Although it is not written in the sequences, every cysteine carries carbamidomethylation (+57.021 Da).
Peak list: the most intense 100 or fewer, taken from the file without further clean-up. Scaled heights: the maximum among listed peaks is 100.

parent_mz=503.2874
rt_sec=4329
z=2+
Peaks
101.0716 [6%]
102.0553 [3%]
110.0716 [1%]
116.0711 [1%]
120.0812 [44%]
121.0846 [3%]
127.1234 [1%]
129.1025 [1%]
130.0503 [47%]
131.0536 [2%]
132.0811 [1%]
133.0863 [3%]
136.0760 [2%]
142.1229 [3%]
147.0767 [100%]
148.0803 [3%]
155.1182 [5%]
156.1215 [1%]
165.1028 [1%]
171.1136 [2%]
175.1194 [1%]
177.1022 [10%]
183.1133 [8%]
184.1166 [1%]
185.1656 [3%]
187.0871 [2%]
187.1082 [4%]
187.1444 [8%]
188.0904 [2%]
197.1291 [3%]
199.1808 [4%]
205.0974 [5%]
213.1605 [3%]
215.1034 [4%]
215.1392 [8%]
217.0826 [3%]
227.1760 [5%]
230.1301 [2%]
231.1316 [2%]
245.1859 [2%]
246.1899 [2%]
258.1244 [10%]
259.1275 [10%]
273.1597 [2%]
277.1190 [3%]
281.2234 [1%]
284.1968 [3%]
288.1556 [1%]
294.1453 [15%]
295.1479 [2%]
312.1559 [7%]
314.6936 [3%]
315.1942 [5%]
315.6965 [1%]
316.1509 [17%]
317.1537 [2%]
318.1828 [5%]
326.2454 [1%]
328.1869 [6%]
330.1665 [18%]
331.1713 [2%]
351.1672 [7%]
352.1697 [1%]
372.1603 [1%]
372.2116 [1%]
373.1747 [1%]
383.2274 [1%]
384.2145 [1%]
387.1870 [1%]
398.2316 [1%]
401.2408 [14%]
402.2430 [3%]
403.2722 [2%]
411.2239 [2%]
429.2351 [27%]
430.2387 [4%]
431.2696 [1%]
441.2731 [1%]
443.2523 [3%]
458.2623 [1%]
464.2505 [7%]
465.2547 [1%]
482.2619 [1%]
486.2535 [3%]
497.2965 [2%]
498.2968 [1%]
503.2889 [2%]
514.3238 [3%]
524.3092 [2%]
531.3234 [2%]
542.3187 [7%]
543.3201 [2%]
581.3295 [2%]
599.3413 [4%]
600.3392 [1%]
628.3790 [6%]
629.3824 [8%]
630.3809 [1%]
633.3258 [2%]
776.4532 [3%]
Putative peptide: ITDVIIGFQ [very strong, 99%]
Modifications: none
Molecular formula: C47H76N10O14
Monoisotopic mass: 1004.5542 Da
Matched intensity: 77%
Bonds covered: 7 of 8
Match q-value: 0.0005
Species: Homo sapiens
Cleavage: one end was not made by the enzyme
Ions assigned: 101.07 -> imm(Q), 120.08 -> imm(F), 121.08 -> imm(F) 13C, 130.05 -> y(1)-17, 131.05 -> y(1)-17 13C, 147.08 -> y(1), 148.08 -> y(1) 13C, 171.11 -> IG internal, 177.10 -> GF-28 internal, 185.17 -> VI-28 internal, 187.11 -> DV-28 internal, 187.14 -> a(2), 197.13 -> b(2)-18, 199.18 -> II-28 internal, 205.10 -> GF internal, 213.16 -> VI internal, 215.10 -> DV internal, 215.14 -> b(2), 217.08 -> TD internal, 227.18 -> II internal, 277.12 -> y(2)-17, 284.20 -> IIG internal, 294.15 -> y(2), 295.15 -> y(2) 13C, 312.16 -> b(3)-18, 316.15 -> TDV internal, 317.15 -> TDV internal 13C, 318.18 -> IGF internal, 326.25 -> VII internal, 328.19 -> DVI internal, 330.17 -> b(3), 331.17 -> b(3) 13C, 351.17 -> y(3), 352.17 -> y(3) 13C, 401.24 -> a(4), 402.24 -> a(4) 13C, 411.22 -> b(4)-18, 429.24 -> b(4), 430.24 -> b(4) 13C, 441.27 -> DVII internal, 464.25 -> y(4), 465.25 -> y(4) 13C, 503.29 -> precursor^2, 514.32 -> a(5), 524.31 -> b(5)-18, 542.32 -> b(5), 543.32 -> b(5) 13C

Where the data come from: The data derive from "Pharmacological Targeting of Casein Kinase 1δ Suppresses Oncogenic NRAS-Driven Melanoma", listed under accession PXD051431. Sampled organism(s): Homo sapiens. The sample: strain: SK-MEL-103; material: cells; treatment: bait: FLAG-S-NRAS Q61R; extract: tandem affinity purification (anti-FLAG then S-protein). The enzyme used for digestion was trypsin. Instrument: Q Exactive (fragmentation by HCD).